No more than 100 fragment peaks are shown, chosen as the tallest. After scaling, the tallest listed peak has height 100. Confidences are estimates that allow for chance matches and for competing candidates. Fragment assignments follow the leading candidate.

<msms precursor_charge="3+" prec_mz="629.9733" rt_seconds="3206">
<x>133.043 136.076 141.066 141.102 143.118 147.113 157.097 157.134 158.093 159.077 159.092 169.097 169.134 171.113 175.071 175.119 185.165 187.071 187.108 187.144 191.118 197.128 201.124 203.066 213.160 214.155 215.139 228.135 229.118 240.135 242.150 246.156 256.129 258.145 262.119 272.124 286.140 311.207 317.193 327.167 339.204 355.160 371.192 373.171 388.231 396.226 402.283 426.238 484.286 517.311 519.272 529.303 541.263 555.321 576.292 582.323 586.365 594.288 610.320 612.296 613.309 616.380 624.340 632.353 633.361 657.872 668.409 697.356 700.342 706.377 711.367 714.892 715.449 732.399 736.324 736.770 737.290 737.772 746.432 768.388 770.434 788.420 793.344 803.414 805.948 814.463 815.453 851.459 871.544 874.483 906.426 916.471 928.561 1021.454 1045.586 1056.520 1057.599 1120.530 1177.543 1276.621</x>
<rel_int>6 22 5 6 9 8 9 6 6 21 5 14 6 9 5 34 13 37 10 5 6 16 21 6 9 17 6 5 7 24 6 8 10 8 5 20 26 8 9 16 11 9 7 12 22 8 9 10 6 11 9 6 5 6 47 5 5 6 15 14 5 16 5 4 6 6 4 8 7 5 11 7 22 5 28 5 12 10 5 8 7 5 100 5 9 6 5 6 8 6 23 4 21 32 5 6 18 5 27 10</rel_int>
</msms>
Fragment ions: 175.119 y1, 246.156 y2, 317.193 y3, 388.231 y4, 519.272 y5, 576.292 y6, 736.324 y7, 793.344 y8, 906.426 y9, 1021.454 y10, 1120.530 y11, 1177.543 y12, 1276.621 y13, 187.071 b2, 286.140 b3, 373.171 b4, 541.263 b6, 612.296 b7, 711.367 b8, 768.388 b9, 158.093 y1-NH3, 355.160 b4-H2O, 594.288 b7-H2O, 159.077 a2, 258.145 a3, 141.102 int PA-CO, 143.118 int AV-CO, 157.097 int VG, 169.097 int PA, 171.113 int AV, 187.108 int VS, 201.124 int DI-CO, 228.135 int AVG, 229.118 int DI, 240.135 int PAA, 242.150 int AAV, 256.129 int SPA, 272.124 int GVD, 327.167 int SPAA, 339.204 int PAAV, 371.192 int VGVD, 396.226 int PAAVG, 133.043 imm. C(cam)
Assignment: DAVSPAAVGVDIGC(+57.02)GMAAAR (99%)
Calculated mass: 1886.8979 Da | Intensity explained: 61% | Protein's organism: Frankia alni | Neutral mass: 1886.898 Da

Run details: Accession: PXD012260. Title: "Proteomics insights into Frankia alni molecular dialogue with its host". In terms of species, the sample is from Frankia alni ACN14a. Conditions of this sample: strain: ACN14a. Proteolysis was carried out with trypsin. Run on Q Exactive.